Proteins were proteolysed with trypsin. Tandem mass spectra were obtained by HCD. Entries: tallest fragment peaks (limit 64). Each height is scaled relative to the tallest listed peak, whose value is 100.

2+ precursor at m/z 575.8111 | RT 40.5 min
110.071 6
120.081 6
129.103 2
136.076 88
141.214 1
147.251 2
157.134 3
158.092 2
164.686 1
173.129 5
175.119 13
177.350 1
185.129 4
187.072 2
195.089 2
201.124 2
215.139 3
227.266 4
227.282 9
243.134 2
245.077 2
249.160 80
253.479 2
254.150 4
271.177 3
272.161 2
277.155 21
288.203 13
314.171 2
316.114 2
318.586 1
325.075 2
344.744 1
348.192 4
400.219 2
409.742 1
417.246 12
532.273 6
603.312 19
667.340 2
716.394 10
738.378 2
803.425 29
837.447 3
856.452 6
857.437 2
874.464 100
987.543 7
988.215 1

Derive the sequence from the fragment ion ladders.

Charge 2+ and m/z 575.8111 put the neutral mass of the precursor at 1149.608 Da.

Starting from water plus a proton (19.018), the y series reads from the C-terminus:
y1 175.119: +156.101 = R
y2 288.203: +113.084 = L/I
y3 417.246: +129.043 = E
y4 532.273: +115.027 = D
y5 603.312: +71.039 = A
y6 716.394: +113.082 = L/I
y7 803.425: +87.031 = S
y8 874.464: +71.039 = A
y9 987.543: +113.079 = L/I
Interval from the last y ion to the full peptide (MH+): 163.07 = Y

b series, reading in from the N-terminus, initial value a proton (1.007):
b2 277.155: +276.148 = a gap that may be L/I + Y (this step gives no order)
b3 348.192: +71.037 = A

The spectrum matches YIASLADELR, whose calculated mass is 1149.603 Da. Telling L from I takes more than these masses.

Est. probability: 0.99
Interpreted peaks: 136.076 [imm. Y] | 157.134 [int(IA-CO)] | 158.092 [y1-NH3+] | 173.129 [int(SL-CO)] | 175.119 [y1+] | 185.129 [int(IA)] | 187.072 [int(AD)] | 201.124 [int(SL)] | 215.139 [int(EL-CO)] | 243.134 [int(EL)] | 245.077 [int(DE)] | 249.160 [a2+] | 254.150 [int(IAS-H2O)] | 271.177 [y2-NH3+] | 272.161 [int(IAS)] | 277.155 [b2+] | 288.203 [y2+] | 316.114 [int(ADE)] | 348.192 [b3+] | 400.219 [y3-NH3+] | 417.246 [y3+] | 532.273 [y4+] | 603.312 [y5+] | 716.394 [y6+] | 803.425 [y7+] | 856.452 [y8-H2O+] | 857.437 [y8-NH3+] | 874.464 [y8+] | 987.543 [y9+]